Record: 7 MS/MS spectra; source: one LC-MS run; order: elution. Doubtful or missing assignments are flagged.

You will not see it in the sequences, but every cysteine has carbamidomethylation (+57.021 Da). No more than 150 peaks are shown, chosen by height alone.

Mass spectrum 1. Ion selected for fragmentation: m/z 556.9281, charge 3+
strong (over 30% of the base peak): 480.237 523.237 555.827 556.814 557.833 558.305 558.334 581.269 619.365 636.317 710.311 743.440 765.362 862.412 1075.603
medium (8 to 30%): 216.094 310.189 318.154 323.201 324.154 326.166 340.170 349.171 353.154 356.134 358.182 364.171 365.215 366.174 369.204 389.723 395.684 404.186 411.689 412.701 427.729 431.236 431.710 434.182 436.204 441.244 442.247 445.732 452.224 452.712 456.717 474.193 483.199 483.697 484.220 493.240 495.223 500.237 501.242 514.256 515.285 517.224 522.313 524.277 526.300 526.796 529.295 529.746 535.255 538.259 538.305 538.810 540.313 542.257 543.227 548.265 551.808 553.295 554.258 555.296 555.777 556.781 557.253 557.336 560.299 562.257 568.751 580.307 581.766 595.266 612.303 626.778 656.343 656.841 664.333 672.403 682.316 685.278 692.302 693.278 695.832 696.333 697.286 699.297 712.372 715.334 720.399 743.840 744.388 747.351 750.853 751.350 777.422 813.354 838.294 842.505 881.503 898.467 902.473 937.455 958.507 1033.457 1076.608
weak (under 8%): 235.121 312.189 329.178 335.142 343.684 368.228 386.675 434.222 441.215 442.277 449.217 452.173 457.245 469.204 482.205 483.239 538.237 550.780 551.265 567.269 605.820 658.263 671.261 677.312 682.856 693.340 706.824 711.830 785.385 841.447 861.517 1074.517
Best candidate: NTHVEEPPEISSSDK
ID confidence: 0.99
Mods: none; Matched intensity: 26%; Observed mass: 1667.762 Da
Assignments: 216.094 is b2; 324.154 is internal EPP; 335.142 is b3-H2O; 349.171 is y3; 353.154 is b3; 366.174 is internal HVE; 404.186 is b7++; 431.710 is y8++; 436.204 is y4; 452.224 is b4; 452.712 is b8++; 480.237 is y9++; 495.223 is internal HVEE; 517.224 is b9++; 523.237 is y5; 581.269 is b5; 636.317 is y6; 682.316 is a6; 692.302 is b6-H2O; 693.278 is b6-NH3; 710.311 is b6; 747.351 is y7-H2O; 765.362 is y7; 862.412 is y8; 1033.457 is b9

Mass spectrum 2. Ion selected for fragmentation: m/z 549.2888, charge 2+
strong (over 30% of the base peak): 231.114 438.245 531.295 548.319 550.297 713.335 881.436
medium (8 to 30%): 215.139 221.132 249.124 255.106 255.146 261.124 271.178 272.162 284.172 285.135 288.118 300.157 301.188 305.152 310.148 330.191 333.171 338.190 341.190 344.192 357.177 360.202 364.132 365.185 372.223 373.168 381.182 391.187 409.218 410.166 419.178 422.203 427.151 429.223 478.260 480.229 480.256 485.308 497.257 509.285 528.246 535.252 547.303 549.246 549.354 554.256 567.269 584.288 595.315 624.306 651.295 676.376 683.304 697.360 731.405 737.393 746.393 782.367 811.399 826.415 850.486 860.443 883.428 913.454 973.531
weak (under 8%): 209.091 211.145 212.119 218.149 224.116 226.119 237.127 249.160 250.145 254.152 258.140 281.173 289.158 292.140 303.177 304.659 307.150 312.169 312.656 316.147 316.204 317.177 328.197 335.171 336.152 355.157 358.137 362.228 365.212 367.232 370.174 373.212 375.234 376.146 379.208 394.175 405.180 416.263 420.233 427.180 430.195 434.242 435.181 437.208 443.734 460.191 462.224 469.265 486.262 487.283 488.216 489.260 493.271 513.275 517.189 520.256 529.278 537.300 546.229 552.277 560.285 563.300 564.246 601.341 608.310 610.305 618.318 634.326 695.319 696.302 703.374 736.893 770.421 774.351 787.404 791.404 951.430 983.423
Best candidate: LASIESHANR
ID confidence: 0.90
Mods: none; Matched intensity: 12%; Observed mass: 1096.563 Da
Assignments: 254.152 is b3-H2O; 272.162 is b3; 289.158 is y2; 357.177 is y6++; 360.202 is y3; 367.232 is b4-H2O; 462.224 is b9++; 480.229 is y4-NH3; 497.257 is y4; 567.269 is y5-NH3; 584.288 is y5; 695.319 is y6-H2O; 696.302 is y6-NH3; 713.335 is y6; 791.404 is b8-H2O; 826.415 is y7; 913.454 is y8

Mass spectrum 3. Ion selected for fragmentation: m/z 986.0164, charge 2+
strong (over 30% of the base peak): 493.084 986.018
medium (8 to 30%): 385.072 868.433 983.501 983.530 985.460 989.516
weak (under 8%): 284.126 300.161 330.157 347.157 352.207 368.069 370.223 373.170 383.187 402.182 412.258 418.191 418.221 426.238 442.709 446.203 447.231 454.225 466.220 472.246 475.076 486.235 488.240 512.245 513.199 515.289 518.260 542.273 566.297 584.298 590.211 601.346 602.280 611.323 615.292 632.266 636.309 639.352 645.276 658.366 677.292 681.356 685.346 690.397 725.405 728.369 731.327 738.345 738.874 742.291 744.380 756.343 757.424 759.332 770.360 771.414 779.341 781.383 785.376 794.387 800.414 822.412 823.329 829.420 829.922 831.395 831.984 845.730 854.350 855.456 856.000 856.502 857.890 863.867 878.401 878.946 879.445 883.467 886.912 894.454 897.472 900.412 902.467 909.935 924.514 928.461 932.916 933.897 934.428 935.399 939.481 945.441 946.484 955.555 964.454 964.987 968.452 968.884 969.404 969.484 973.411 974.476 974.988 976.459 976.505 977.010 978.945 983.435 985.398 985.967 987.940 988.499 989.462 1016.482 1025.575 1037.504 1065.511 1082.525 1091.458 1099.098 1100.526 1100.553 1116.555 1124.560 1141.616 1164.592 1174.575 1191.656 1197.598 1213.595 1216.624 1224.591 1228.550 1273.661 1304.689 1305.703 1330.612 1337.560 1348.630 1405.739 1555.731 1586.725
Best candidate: TIVDHTYDAVVVGAGGAGLR
ID confidence: 0.60
Observed mass: 1970.018 Da
Assignments: 566.297 is b5; 601.346 is y7; 658.366 is y8; 757.424 is y9; 829.420 is y17++; 829.922 is y17++ isotope; 856.502 is y10; 878.946 is y18++; 879.445 is y18++ isotope; 945.441 is b8; 955.555 is y11; 986.018 is p++; 1016.482 is b9; 1141.616 is y13; 1304.689 is y14; 1305.703 is y14 isotope; 1405.739 is y15

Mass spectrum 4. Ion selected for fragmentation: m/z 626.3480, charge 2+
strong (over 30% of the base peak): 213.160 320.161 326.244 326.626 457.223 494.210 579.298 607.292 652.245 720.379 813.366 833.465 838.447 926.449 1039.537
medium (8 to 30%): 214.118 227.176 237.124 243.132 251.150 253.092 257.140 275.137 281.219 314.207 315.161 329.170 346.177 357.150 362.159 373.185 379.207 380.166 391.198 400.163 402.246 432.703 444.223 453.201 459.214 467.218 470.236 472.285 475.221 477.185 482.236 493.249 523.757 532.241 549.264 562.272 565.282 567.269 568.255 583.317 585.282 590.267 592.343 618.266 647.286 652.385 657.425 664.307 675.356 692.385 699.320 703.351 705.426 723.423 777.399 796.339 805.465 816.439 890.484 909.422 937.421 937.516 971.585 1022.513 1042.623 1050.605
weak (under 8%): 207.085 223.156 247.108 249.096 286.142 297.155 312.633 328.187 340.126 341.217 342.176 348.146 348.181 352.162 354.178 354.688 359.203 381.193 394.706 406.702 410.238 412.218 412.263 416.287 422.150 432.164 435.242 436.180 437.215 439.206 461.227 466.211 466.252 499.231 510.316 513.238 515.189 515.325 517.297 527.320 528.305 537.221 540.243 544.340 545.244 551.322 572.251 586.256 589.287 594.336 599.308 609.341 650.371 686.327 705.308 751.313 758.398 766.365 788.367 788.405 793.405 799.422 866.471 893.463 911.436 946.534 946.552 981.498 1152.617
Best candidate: VLLLNNQHLGM
ID confidence: 0.99
Mods: none; Matched intensity: 30%; Observed mass: 1250.681 Da
Assignments: 213.160 is b2; 320.161 is y3; 326.244 is b3; 341.217 is internal LLN; 342.176 is internal LNN; 357.150 is internal NNQ; 379.207 is internal QHL; 380.166 is internal NQH; 457.223 is y4; 470.236 is internal LNNQ; 493.249 is internal NQHL; 494.210 is internal NNQH; 568.255 is y5-NH3; 585.282 is y5; 699.320 is y6; 796.339 is y7-NH3; 813.366 is y7; 909.422 is y8-NH3; 926.449 is y8; 1022.513 is y9-NH3; 1039.537 is y9; 1152.617 is y10

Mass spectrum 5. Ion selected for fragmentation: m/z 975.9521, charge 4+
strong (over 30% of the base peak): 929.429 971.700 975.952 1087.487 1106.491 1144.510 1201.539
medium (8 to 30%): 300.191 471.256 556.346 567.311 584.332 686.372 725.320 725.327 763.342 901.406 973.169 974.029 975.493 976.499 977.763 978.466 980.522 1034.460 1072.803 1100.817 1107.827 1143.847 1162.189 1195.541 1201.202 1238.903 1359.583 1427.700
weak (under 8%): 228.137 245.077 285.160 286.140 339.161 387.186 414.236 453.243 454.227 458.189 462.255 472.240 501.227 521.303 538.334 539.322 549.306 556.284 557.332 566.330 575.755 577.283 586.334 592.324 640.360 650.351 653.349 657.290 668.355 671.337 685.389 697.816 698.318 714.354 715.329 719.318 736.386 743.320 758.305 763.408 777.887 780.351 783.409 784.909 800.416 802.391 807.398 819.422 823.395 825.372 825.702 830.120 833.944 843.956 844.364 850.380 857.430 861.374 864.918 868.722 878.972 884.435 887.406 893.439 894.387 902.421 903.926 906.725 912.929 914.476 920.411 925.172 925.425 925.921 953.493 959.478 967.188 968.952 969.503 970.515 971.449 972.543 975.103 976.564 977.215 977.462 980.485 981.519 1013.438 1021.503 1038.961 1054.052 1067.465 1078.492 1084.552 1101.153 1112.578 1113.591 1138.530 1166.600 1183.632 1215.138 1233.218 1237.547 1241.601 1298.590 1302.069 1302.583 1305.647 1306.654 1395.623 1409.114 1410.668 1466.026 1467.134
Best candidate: SVINGITN[+0.9840]GINVDEWNPSTDEHIPFHYSADDVSEK
ID confidence: 0.90
Mods: deamidation on N8; Matched intensity: 58%; Observed mass: 3899.779 Da
Assignments: 245.077 is internal DE; 286.140 is internal N[+0.9840]GI; 300.191 is b3; 387.186 is internal GITN[+0.9840]; 414.236 is b4; 453.243 is b5-H2O; 454.227 is b5-NH3; 458.189 is internal NVDE; 462.255 is y4; 471.256 is b5; 566.330 is b6-H2O; 567.311 is b6-NH3; 575.755 is y10++; 577.283 is y5; 668.355 is b7-NH3; 685.389 is b7; 697.816 is y12++; 698.318 is y12++ isotope; 725.327 is y19+++; 763.342 is y7; 800.416 is b8; 825.372 is y21+++; 825.702 is y21+++ isotope; 850.380 is y8; 857.430 is b9; 887.406 is y15++; 929.429 is y33++++; 953.493 is b10-NH3; 970.515 is b10; 971.449 is p-H2O++++; 971.700 is p-NH3++++; 975.952 is p++++; 977.763 is y25+++; 1013.438 is y9; 1034.460 is y27+++; 1038.961 is y18++; 1072.803 is y28+++; 1078.492 is y19-H2O++; 1084.552 is b11; 1087.487 is y19++; 1106.491 is y29+++; 1144.510 is y20++; 1166.600 is b12-NH3; 1183.632 is b12; 1201.202 is y32+++; 1237.547 is y21++; 1238.903 is y33+++; 1302.069 is y22++; 1359.583 is y23++; 1409.114 is y24++; 1410.668 is b14-NH3; 1427.700 is b14

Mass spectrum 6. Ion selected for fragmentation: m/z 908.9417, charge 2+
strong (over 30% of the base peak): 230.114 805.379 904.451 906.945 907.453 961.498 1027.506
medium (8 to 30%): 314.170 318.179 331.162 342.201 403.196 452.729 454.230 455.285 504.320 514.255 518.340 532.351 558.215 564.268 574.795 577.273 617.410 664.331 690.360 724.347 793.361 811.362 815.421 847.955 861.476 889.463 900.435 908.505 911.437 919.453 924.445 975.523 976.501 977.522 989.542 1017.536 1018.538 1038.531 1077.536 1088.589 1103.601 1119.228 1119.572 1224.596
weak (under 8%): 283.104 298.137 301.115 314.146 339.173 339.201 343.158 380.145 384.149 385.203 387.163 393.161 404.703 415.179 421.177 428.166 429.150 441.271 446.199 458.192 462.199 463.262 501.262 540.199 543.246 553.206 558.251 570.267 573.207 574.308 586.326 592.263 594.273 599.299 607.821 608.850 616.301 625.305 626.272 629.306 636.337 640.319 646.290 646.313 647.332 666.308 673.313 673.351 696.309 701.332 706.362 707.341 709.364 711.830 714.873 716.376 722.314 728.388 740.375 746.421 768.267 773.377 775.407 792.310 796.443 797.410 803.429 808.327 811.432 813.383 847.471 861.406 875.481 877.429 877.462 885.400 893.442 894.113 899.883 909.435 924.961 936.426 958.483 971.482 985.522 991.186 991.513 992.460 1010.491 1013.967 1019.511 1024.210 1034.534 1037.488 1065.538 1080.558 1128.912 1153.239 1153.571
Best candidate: AYQTFEAISASFGLTPN
ID confidence: 0.70
Observed mass: 1815.869 Da
Assignments: 230.114 is y2; 331.162 is y3; 446.199 is b4-H2O; 501.262 is y5; 722.314 is b6-H2O; 811.362 is b7; 893.442 is y9; 900.435 is p-NH3++; 924.445 is b8

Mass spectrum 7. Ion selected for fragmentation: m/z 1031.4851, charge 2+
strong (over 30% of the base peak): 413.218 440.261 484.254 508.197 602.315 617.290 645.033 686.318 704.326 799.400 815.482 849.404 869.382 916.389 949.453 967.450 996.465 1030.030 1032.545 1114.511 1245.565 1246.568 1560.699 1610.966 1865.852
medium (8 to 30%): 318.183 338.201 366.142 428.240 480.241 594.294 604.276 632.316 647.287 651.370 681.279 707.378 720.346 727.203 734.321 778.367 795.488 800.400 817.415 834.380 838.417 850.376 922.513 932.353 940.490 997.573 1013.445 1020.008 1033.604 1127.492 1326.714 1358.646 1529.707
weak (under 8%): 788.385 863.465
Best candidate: [+26.0157]-VAFSADSIMFEYLDGGWK
ID confidence: 0.40
Observed mass: 2060.956 Da
Assignments: 413.218 is b4-H2O; 484.254 is b5-H2O; 617.290 is b6; 686.318 is b7-H2O; 704.326 is b7; 799.400 is b8-H2O; 800.400 is b8-H2O isotope; 817.415 is b8; 838.417 is y7; 949.453 is y8-H2O; 967.450 is y8; 1114.511 is y9; 1245.565 is y10; 1246.568 is y10 isotope; 1358.646 is y11; 1560.699 is y13; 1865.852 is y16

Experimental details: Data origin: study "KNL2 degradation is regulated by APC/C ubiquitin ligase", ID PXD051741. The origin of the sample is Arabidopsis thaliana. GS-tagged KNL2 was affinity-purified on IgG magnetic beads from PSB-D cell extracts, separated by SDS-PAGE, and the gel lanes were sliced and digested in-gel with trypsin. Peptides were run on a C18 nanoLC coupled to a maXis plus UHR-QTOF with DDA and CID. Recorded for this sample: extract: IgG bead affinity purification, in-gel tryptic digest. Enzyme used for proteolysis: trypsin. These spectra were measured on maXis.